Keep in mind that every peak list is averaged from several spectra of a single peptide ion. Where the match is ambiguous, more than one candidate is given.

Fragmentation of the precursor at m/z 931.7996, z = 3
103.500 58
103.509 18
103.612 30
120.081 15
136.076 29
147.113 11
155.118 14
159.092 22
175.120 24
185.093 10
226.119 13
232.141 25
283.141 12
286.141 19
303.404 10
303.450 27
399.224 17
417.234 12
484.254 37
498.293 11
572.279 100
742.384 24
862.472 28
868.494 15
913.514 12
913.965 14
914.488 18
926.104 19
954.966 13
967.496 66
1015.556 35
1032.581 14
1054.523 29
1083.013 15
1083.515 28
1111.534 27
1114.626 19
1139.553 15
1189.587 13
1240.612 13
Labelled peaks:
m/z 120.081: immonium F
m/z 136.076: immonium Y
m/z 159.092: immonium W
m/z 175.120: y1
m/z 185.093: b2-H2O
m/z 226.119: int(PQ)
m/z 232.141: y2
m/z 283.141: int(PQG)
m/z 286.141: b3-H2O
m/z 399.224: b4-H2O
m/z 417.234: b4
m/z 484.254: y9++
m/z 498.293: b5-H2O
m/z 572.279: y5
m/z 742.384: y7
m/z 913.965: b16++
m/z 967.496: y9
m/z 1054.523: y10
m/z 1083.013: y19++
m/z 1083.515: y19++ M+1
m/z 1139.553: y20++
m/z 1240.612: y11
Top candidate: TTTLVLGNAFDKEYWSPQGIPQDGR, probable
Modified residues: none | Residues whose order the peaks leave open: T1-L4, G7-Y14, P17-Q18, G19-I20, P21-D23

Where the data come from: This one is from Escherichia coli. These are HCD spectra.